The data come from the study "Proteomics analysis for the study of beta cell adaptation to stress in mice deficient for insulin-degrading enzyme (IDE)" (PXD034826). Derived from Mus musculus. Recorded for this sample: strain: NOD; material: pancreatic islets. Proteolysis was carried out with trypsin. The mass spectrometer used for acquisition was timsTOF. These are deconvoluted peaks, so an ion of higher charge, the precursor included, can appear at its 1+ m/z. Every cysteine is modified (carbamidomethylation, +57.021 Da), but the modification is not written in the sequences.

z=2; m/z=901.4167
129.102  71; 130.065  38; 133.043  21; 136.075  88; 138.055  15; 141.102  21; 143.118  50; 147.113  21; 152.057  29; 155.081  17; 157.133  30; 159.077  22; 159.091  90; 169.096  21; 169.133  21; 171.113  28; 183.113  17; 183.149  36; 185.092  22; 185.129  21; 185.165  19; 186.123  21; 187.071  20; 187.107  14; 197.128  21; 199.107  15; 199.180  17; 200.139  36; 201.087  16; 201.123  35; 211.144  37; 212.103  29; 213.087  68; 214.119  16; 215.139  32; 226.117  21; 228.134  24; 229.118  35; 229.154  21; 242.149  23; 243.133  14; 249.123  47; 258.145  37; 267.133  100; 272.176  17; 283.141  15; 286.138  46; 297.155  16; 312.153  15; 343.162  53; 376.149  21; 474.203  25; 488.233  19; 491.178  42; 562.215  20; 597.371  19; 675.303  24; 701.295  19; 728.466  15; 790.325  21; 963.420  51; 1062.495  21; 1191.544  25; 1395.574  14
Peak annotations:
267.133  y2
701.295  b7
963.420  b9
1062.495  b10
1191.544  b11
249.123  y2-H2O
258.145  int. TGV
136.075  immonium Y
159.091  immonium W
Best hit: WGEAGAEYVVESTGVFT
Probability: 85%
Other contenders: anything else (15%)
Calculated mass: 1800.8206 Da
Matched intensity: 25%
Backbone bonds with an ion: 5 of 16
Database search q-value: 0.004